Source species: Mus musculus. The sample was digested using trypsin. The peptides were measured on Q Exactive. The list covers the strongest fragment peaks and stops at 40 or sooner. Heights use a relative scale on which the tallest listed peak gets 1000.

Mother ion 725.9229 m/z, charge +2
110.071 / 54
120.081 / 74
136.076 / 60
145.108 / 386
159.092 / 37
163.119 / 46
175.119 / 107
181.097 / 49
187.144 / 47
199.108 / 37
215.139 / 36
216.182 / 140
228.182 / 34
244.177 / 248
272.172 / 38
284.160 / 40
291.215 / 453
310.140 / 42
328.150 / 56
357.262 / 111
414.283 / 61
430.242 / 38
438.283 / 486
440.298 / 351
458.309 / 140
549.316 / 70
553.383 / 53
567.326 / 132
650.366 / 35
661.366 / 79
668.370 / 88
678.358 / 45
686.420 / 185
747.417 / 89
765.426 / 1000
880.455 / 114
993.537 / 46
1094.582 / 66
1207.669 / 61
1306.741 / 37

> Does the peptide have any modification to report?
Yes. What should be reported: an iTRAQ 4-plex tag on the N-terminus and an iTRAQ 4-plex tag on K10.

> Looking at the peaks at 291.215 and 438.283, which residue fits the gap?
The gap comes to 147.068. The residue that fits is phenylalanine (F), residue mass 147.068.

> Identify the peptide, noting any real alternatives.
[iTRAQ4plex]-VLTIDPTEFK[iTRAQ4plex] (confidence 99%)

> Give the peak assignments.
120.081 (imm F); 145.108 (tag ion); 181.097 (PT-H2O internal); 187.144 (LT-CO internal); 199.108 (PT internal); 215.139 (LT internal); 216.182 (a1+); 244.177 (b1+); 291.215 (y1+); 310.140 (PTE-H2O internal); 328.150 (PTE internal); 357.262 (b2+); 438.283 (y2+); 440.298 (b3-H2O+); 458.309 (b3+); 549.316 (y3-H2O+); 553.383 (b4-H2O+); 567.326 (y3+); 650.366 (y4-H2O+); 668.370 (y4+); 686.420 (b5+); 747.417 (y5-H2O+); 765.426 (y5+); 880.455 (y6+); 993.537 (y7+); 1094.582 (y8+); 1207.669 (y9+)

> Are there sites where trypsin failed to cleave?
None present.

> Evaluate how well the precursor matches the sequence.
Referenced to the computed m/z of 725.9234, the error is -0.7 ppm.

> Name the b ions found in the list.
b1, b2, b3 and b5.

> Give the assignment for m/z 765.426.
The ion y5+ gives the peak at m/z 765.426; it corresponds to the last 5 residues (PTEFK), charge 1+.